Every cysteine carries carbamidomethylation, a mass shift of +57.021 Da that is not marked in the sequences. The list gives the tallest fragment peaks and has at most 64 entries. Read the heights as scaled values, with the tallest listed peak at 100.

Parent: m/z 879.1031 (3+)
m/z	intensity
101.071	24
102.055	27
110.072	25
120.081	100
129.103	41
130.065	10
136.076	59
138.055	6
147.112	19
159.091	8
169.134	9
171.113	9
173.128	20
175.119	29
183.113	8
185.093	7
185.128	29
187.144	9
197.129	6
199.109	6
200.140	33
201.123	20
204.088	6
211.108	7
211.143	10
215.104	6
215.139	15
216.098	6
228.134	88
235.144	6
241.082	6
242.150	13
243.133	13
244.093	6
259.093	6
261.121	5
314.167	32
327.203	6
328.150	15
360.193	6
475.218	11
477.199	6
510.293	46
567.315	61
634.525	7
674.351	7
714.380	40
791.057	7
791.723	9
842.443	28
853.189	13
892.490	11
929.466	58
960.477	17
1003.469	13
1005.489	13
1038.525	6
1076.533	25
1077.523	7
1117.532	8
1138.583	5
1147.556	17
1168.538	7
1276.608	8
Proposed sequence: NLSPYVSNELLEEAFSQFGPVER(+10)
ID confidence: 0.99
Competing matches: none close
Modified residues: a heavy SILAC label on R23; Chemical formula: C112[13C]6H177N25[15N]4O39; Error: +1.3 ppm; Matched intensity: 70%; Backbone bonds with an ion: 13 of 22; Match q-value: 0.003
What each peak is:
- immonium Q, 101.071
- immonium E, 102.055
- immonium F, 120.081
- immonium Y, 136.076
- int. PV-CO, 169.134
- int. LS-CO, 173.128
- int. LS-H2O, 183.113
- int. SP, 185.093
- y1, 185.128
- int. PV, 197.129
- a2, 200.140
- int. LS, 201.123
- b2-NH3, 211.108
- int. EL-CO, 215.139
- int. SQ, 216.098
- b2, 228.134
- int. EE-H2O, 241.082
- int. EL, 243.133
- int. NE, 244.093
- int. EE, 259.093
- int. PY, 261.121
- y2, 314.167
- int. PYV, 360.193
- int. EEAF, 477.199
- y4, 510.293
- y5, 567.315
- b6, 674.351
- y6, 714.380
- y7, 842.443
- y8, 929.466
- y9, 1076.533
- b10, 1117.532
- y10, 1147.556
- y11, 1276.608

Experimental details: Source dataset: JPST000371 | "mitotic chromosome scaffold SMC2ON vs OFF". Organism of origin: Gallus gallus. The study compares the protein composition of mitotic chromosome scaffolds from chicken cells with the condensin subunit SMC2 switched on or off. It uses SILAC labelling so that both conditions are mixed and quantified within the same runs. Conditions of this sample: material: mitotic chromosome scaffold; silac mix: SMC2 on versus SMC2 off. enzyme=trypsin. Run on LTQ Orbitrap Velos.